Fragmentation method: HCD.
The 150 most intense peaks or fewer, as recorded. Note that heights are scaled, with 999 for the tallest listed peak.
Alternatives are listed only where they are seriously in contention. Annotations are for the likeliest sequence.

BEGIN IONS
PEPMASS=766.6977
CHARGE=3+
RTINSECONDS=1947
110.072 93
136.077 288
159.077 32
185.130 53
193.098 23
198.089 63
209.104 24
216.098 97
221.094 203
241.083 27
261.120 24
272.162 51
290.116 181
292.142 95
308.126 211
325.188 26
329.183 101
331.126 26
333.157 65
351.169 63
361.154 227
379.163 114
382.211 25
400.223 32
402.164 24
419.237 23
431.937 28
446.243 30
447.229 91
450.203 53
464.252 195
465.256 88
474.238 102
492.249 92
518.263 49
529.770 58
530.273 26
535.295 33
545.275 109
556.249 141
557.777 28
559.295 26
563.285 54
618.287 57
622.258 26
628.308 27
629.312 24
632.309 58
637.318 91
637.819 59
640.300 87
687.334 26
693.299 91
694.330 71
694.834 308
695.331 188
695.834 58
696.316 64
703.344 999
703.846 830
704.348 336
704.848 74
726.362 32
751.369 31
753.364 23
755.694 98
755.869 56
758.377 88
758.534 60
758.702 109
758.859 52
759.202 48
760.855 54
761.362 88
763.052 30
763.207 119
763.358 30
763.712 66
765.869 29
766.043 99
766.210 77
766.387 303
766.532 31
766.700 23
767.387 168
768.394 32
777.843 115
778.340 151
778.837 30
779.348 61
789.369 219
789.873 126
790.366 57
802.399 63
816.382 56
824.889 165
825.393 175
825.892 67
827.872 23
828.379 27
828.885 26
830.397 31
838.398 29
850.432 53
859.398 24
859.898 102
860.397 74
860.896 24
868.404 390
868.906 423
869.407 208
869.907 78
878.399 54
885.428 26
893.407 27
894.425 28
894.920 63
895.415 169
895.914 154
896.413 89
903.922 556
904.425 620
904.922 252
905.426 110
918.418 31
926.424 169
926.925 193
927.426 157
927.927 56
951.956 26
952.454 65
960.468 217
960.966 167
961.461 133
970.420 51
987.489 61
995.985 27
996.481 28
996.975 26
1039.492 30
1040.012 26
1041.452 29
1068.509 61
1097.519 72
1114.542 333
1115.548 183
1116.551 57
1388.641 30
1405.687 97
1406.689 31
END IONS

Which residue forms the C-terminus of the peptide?
Asparagine (N).

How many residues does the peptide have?
It contains 23 residues.

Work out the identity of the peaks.
  261.120 y2 +QN
  556.249 y5 +HAS
  1114.542 y10
  557.777 y10++
  1405.687 y13 +PGH
  703.344 y13++
  760.855 y14++ +D
  789.369 y15++ +G
  824.889 y16++ +A
  868.404 y17++ +S
  903.922 y18++ +A
  960.468 y19++ +L
  995.985 y20++ +A
  1039.492 y21++ +S
  221.094 b2 +YG
  308.126 b3 +S
  379.163 b4 +A
  492.249 b5 +L
  563.285 b6 +A
  893.407 b10
  331.126 y3-NH3
  402.164 y4-NH3
  1097.519 y10-NH3
  694.834 y13-NH3++
  816.382 y16-NH3++
  859.398 y17-H2O++
  859.898 y17-NH3++
  894.920 y18-H2O++
  895.415 y18-NH3++
  951.956 y19-NH3++
  290.116 b3-H2O
  361.154 b4-H2O
  474.238 b5-H2O
  545.275 b6-H2O
  632.309 b7-H2O
  193.098 a2
  351.169 a4
  464.252 a5
  535.295 a6
  766.700 p+++
  159.077 int. SA
  185.130 int. AL
  198.089 int. SQ-H2O
  209.104 int. HA
  216.098 int. SQ
  272.162 int. SAL
  292.142 int. PGH
  329.183 int. GSAL
  640.300 int. PGHPNH
  110.072 imm(H)
  136.077 imm(Y)
  465.256 a5 13C
  695.331 y13-NH3++ 13C
  695.834 y13-NH3++ 13C2
  703.846 y13++ 13C
  704.348 y13++ 13C2
  704.848 y13++ 13C3
  761.362 y14++ 13C
  789.873 y15++ 13C
  825.393 y16++ 13C
  825.892 y16++ 13C2
  860.397 y17-NH3++ 13C
  860.896 y17-NH3++ 13C2
  868.906 y17++ 13C
  869.407 y17++ 13C2
  869.907 y17++ 13C3
  895.914 y18-NH3++ 13C
  896.413 y18-NH3++ 13C2
  904.425 y18++ 13C
  904.922 y18++ 13C2
  905.426 y18++ 13C3
  960.966 y19++ 13C
  961.461 y19++ 13C2
  996.481 y20++ 13C
  996.975 y20++ 13C2
  1115.548 y10 13C
  1116.551 y10 13C2
  1406.689 y13 13C

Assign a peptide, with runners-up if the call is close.
#1 YGSALASAGDPGHPNHPLHASQN, almost certain

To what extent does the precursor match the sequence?
The calculated m/z equals 766.6931; accordingly, the error equals +6.0 ppm.